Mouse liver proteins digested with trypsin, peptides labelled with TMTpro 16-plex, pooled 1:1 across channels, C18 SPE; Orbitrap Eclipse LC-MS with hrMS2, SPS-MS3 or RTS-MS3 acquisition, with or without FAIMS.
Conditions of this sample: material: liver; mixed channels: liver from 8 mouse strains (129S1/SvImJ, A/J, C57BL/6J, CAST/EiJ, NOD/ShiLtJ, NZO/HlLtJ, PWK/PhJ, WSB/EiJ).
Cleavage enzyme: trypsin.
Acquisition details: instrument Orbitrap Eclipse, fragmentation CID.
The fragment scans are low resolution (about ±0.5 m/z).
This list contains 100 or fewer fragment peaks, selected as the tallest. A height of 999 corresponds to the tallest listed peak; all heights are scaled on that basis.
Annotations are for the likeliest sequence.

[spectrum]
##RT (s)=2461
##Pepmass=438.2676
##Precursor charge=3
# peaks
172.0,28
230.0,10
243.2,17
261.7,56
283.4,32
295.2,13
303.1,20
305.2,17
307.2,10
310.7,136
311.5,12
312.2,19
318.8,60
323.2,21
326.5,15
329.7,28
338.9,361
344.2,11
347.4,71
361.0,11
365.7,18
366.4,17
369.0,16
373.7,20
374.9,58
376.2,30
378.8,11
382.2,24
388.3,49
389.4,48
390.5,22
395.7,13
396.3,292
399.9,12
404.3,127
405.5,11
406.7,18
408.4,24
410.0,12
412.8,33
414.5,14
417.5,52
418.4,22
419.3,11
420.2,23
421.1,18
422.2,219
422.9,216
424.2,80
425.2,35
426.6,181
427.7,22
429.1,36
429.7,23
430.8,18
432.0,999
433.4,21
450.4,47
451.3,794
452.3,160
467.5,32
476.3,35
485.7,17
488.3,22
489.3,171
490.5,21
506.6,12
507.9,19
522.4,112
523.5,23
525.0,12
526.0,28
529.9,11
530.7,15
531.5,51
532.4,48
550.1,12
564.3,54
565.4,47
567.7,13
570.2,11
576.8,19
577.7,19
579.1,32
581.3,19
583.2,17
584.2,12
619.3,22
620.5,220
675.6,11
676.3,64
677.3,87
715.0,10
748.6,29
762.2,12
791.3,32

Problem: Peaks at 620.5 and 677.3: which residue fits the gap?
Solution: Difference 56.8, in line with glycine (G) (residue mass 57.0).

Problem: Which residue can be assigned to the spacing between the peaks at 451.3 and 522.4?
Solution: The match is alanine (A): gap 71.1, residue mass 71.0.

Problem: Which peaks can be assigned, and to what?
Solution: y(1)+ +K[TMTpro] (451.3), y(2)+ +A (522.4), y(4)++ +GN (347.4), b(3)+ +[TMTpro]-MLA (620.5), b(3)++ (310.7), b(4)+ +G (677.3), b(5)+ +N (791.3), b(5)++ (396.3), b(6)++ +A (432.0), b(6)-H2O++ (422.9), b(4)++ or y(4)-NH3++ (338.9), y(1)+ isotope (452.3), y(2)+ isotope (523.5)

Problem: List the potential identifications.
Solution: [TMTpro]-MLAGNAK[TMTpro] 85%; something unlisted 15%

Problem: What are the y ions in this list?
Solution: y1, y2 and y4.